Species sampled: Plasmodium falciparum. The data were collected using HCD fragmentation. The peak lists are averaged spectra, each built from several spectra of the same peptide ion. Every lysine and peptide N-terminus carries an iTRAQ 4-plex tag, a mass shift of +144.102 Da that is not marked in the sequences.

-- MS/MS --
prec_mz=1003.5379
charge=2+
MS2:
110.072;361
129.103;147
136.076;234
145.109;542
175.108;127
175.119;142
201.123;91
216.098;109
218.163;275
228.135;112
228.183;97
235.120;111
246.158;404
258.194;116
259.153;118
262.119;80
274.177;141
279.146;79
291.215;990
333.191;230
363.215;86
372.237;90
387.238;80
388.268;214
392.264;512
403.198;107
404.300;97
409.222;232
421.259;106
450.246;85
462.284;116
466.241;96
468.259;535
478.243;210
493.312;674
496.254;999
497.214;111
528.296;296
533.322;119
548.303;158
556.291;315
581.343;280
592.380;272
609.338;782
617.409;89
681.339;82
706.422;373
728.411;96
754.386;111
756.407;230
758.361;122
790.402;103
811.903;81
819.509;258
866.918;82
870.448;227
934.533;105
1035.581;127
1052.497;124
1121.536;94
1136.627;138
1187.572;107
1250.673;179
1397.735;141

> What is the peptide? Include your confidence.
{"TSYLFNTTDINVTTK": "99%"}

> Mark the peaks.
ion	m/z
y(1)	291.215
y(2)	392.264
y(3)	493.312
y(4)	592.380
y(5)	706.422
y(6)	819.509
y(7)	934.533
y(8)	1035.581
y(9)	1136.627
y(10)	1250.673
y(11)	1397.735
b(1)	246.158
b(2)	333.191
b(3)	496.254
b(4)	609.338
b(5)	756.407
b(6)	870.448
b(9)	1187.572
b(3)-H2O	478.243
a(1)	218.163
a(3)	468.259
a(4)	581.343
a(5)	728.411
VT internal	201.123
NT internal	216.098
IN internal	228.135
FN internal	262.119
imm Y	136.076
tag ion	145.109